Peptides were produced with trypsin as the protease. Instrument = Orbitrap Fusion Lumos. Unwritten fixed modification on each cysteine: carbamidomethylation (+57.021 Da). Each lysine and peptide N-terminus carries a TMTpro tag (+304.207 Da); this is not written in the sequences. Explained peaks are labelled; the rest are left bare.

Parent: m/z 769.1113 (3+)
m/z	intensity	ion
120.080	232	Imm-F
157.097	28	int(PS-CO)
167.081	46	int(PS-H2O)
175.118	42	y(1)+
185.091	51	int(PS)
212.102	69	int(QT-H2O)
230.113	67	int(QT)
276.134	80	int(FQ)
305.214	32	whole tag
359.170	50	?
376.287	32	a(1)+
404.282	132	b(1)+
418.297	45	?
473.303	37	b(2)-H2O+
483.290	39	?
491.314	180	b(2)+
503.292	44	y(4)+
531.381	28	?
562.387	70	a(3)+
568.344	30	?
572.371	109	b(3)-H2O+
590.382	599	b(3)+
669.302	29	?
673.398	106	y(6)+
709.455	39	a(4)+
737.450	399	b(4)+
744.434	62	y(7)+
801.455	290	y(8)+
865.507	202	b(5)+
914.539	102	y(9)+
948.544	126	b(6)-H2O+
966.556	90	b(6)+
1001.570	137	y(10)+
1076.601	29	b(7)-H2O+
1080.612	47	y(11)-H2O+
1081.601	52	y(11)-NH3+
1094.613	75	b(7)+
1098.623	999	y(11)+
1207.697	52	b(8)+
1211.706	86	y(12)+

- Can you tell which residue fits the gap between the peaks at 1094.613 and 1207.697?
  Gap 113.084: leucine or isoleucine (L/I), residue mass 113.084.

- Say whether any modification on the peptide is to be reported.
  No, none to report.

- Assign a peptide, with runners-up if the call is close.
  VSVFQTQLPSLGAGLLQSR
Confidence in the match: very strong, 99%
Other contenders: none

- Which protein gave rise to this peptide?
  SEC24 homolog B, COPII coat complex component (Sec24b, Q80ZX0), residues 791 to 809.